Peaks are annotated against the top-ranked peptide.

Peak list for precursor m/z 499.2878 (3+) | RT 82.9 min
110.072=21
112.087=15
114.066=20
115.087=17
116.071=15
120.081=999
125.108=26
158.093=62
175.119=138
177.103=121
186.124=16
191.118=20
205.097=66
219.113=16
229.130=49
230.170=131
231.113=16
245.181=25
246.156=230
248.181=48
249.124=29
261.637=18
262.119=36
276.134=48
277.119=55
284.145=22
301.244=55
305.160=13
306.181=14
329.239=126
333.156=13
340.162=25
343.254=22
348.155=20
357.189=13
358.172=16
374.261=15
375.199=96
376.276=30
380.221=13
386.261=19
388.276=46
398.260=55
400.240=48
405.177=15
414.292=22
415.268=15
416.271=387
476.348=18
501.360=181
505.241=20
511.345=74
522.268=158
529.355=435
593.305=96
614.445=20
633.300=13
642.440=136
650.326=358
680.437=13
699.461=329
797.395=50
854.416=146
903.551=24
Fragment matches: 175.119 [y1], 246.156 [y2], 375.199 [y3], 522.268 [y4], 261.637 [y4^2], 593.305 [y5], 650.326 [y6], 797.395 [y7], 854.416 [y8], 329.239 [b1], 416.271 [b2], 529.355 [b3], 642.440 [b4], 699.461 [b5], 903.551 [b7], 158.093 [y1-17], 229.130 [y2-17], 357.189 [y3-18], 358.172 [y3-17], 505.241 [y4-17], 633.300 [y6-17], 398.260 [b2-18], 511.345 [b3-18], 301.244 [a1], 388.276 [a2], 501.360 [a3], 614.445 [a4], 177.103 [internal GF-28], 191.118 [internal AF-28], 205.097 [internal GF], 219.113 [internal AF], 249.124 [internal FE-28], 262.119 [internal GFG], 276.134 [internal FGA], 277.119 [internal FE], 333.156 [internal GFGA], 348.155 [internal AFE], 405.177 [internal GAFE], 112.087 [R-17 immonium], 120.081 [F immonium], 230.170 [intact tag]
Call: [+229.1629]-VSILGFGAFEAR
Assignment confidence: very strong
Modifications: a TMT 6/10/11-plex tag on the N-terminus
Observed mass: 1494.842 Da
Residues the ladder does not order: none

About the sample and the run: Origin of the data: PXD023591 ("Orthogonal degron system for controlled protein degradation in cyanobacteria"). Species of origin: Synechococcus elongatus PCC 7942 = FACHB-805. The sample: strain: PCC 7942; method: TMT labelling, nanoLC-MS/MS Q Exactive HF-X, HCD DDA; mixed conditions: uninduced, 2 h induced, 4 h induced degron system (3 replicates each). Enzyme used for proteolysis: trypsin.